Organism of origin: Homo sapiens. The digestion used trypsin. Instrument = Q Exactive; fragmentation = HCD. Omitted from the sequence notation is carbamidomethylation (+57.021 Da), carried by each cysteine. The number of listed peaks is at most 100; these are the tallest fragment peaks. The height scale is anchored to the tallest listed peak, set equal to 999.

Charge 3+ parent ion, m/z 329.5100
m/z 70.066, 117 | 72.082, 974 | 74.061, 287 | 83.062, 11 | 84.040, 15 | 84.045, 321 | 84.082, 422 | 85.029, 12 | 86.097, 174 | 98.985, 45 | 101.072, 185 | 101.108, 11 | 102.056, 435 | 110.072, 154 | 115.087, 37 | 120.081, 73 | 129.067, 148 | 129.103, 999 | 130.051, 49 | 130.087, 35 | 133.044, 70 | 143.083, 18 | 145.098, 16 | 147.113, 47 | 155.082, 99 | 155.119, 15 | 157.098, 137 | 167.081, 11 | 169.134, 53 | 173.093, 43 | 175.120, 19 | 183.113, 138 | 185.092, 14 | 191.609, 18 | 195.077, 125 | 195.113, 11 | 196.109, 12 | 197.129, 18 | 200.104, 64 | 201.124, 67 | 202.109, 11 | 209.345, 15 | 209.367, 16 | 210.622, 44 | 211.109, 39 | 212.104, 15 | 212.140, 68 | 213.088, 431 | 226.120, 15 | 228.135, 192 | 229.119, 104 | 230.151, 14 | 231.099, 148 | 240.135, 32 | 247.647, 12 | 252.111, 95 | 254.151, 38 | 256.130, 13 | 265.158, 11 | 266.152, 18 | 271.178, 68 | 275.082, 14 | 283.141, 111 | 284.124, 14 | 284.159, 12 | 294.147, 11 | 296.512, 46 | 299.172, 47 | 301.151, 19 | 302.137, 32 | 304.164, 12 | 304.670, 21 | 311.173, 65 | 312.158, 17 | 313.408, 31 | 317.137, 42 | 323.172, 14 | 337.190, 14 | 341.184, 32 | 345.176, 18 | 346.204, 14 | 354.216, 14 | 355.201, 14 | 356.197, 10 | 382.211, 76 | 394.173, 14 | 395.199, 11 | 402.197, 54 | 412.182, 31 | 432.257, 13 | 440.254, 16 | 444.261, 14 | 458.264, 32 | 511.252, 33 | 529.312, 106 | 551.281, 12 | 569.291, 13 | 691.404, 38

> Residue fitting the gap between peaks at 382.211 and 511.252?
Here the gap is 129.041, a match for glutamate (E) with its residue mass of 129.043.

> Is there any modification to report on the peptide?
No, nothing to report.

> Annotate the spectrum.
[(147.113, "y1"), (74.061, "y1^2"), (197.129, "b2"), (254.151, "b3"), (382.211, "b4"), (511.252, "b5"), (129.103, "y1-18"), (130.087, "y1-17"), (458.264, "y4-18"), (169.134, "a2"), (354.216, "a4"), (283.141, "int PGQ"), (412.182, "int PGQE"), (70.066, "P immonium"), (72.082, "V immonium"), (84.045, "E-18 immonium"), (84.082, "K-17 immonium"), (101.072, "Q immonium"), (101.108, "K immonium"), (102.056, "E immonium")]

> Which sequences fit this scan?
VPGQEETVK
Certainty: very likely, 85%

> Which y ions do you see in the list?
y1.

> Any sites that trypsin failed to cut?
It has none.

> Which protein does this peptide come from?
Ubiquitin carboxyl-terminal hydrolase 9X (USP9X, Q93008), residues 321 to 329.